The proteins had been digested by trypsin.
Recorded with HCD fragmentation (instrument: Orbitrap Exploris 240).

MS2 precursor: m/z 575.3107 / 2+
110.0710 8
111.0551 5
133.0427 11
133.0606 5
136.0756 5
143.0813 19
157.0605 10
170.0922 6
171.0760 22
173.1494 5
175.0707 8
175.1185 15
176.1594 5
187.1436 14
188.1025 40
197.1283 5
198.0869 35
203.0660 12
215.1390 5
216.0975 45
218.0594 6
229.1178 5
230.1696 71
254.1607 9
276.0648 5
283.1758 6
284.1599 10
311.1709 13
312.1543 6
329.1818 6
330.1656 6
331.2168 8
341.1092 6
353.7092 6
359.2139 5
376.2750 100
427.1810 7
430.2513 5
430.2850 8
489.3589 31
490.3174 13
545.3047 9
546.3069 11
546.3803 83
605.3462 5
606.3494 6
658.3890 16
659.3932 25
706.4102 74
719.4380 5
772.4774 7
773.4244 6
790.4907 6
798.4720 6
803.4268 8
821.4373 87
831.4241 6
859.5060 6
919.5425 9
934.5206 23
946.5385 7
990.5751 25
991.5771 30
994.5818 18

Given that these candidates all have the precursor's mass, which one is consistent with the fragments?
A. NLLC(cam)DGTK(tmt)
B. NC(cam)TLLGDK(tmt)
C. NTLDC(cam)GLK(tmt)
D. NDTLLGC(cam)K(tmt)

C - NTLDC(cam)GLK(tmt).

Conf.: 99%
Fragment matches: 376.2750 y1 +K(tmt); 489.3589 y2 +L; 546.3803 y3 +G; 706.4102 y4 +C(cam); 353.7092 y4^2; 821.4373 y5 +D; 934.5206 y6 +L; 216.0975 b2 +NT; 329.1818 b3 +L; 803.4268 y5-H2O; 198.0869 b2-H2O; 311.1709 b3-H2O; 312.1543 b3-NH3; 427.1810 b4-NH3; 188.1025 a2; 187.1436 internal TL-CO; 197.1283 internal TL-H2O; 215.1390 internal TL; 218.0594 internal C(cam)G; 229.1178 internal LD; 276.0648 internal DC(cam); 330.1656 internal TLD; 133.0427 immonium C(cam); 230.1696 cleaved tag